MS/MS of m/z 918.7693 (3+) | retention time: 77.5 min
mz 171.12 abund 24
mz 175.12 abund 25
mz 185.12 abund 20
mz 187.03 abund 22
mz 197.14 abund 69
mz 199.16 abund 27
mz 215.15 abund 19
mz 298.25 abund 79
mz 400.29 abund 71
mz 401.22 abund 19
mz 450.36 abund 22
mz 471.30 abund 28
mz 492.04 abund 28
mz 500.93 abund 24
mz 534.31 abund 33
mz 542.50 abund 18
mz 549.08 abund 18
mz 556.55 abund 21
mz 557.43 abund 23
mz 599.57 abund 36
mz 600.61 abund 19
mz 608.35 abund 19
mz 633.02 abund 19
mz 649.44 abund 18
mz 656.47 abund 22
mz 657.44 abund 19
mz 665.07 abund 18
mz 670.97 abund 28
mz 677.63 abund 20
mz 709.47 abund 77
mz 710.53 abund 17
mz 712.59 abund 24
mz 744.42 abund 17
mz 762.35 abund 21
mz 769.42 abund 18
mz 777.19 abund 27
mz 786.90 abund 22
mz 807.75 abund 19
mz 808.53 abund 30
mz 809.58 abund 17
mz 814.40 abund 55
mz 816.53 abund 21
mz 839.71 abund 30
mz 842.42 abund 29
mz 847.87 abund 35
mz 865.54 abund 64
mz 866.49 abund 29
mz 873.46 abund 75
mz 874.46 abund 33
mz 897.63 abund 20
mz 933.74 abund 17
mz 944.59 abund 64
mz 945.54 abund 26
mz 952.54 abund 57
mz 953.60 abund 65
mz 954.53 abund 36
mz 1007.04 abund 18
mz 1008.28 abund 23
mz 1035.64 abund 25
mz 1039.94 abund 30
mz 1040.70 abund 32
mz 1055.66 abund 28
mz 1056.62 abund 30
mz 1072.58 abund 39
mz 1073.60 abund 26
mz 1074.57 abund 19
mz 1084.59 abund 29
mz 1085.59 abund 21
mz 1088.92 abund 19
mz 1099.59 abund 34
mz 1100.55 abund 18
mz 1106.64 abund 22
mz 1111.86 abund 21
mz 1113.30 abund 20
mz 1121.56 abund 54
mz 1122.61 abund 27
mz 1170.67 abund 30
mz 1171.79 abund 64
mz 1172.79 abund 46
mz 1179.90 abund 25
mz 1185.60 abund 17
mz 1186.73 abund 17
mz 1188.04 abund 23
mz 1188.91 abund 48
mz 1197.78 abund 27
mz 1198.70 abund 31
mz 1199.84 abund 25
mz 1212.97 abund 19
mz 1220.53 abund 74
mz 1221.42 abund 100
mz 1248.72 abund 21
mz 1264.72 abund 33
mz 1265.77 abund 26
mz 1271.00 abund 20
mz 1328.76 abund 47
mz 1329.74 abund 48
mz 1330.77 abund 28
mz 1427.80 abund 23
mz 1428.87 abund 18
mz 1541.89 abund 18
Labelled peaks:
y1 +R: 175.12
y4 +C[+57.0215]C[+57.0215]L: 608.35
y5 +T: 709.47
y6 +V: 808.53
y7 +G: 865.54
y8 +S: 952.54
y9 +M[+15.9949]: 1099.59
y10 +A: 1170.67
y12 +SA: 1328.76
y12^2+: 665.07
y13 +V: 1427.80
y15^2+ +HL: 839.71
y17^2+ +LN[+0.9840]: 953.60
y19^2+ +GD: 1039.94
y21^2+ +TY: 1171.79
y22^2+ +P: 1220.53
y23^2+ +T: 1271.00
y23^3+: 847.87
b2 +LT: 215.15
b3-18: 298.25
a6: 649.44
a11: 1186.73
b9-18 or y17-18^2+: 944.59
y5 isotope: 710.53
y6 isotope: 809.58
y7 isotope: 866.49
y9 isotope: 1100.55
y12 isotope: 1329.74
y13 isotope: 1428.87
Call: LTTPTYGDLN[+0.9840]HLVSAAM[+15.9949]SGVTC[+57.0215]C[+57.0215]LR
Estimated confidence: 0.80
Alternatives: none in contention
Precursor neutral mass: 2753.286 Da

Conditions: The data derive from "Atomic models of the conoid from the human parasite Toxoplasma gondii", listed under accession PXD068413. Species sampled: Toxoplasma gondii. Digestion enzyme: trypsin. Source instrument: Orbitrap Eclipse. Fragment m/z values are accurate only to about 0.5.